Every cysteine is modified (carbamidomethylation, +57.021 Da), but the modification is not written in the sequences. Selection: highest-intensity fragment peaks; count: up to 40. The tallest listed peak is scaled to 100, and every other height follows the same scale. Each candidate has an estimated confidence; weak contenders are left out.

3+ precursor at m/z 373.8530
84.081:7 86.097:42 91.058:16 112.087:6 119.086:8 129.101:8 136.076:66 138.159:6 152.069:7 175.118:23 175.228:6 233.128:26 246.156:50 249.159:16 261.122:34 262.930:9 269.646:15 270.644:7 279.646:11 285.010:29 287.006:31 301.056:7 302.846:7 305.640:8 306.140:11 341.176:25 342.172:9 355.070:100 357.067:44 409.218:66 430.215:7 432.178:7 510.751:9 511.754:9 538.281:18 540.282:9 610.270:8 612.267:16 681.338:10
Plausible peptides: {"PYIVDVYAR + an aluminium ion in place of three protons (+23.958 Da) (site open)": "very likely"}
Protein: Enolase (eno, A0ABN3ZFQ3)
Precursor neutral mass: 1118.537 Da
Identified fragments: 86.097 -> imm(L/I), 112.087 -> imm(R-NH3), 136.076 -> imm(Y), 175.118 -> y1, 233.128 -> a2, 246.156 -> y2, 261.122 -> b2, 409.218 -> y3, 430.215 -> y7 2+, 612.267 -> b5

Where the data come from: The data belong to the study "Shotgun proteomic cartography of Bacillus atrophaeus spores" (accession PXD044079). Organism(s): Bacillus atrophaeus ATCC 9372. Conditions of this sample: strain: ATCC 9372; material: spores; extract: SDS-PAGE single band, trypsin digest. Protease for the digest: trypsin. Measured on Q Exactive HF.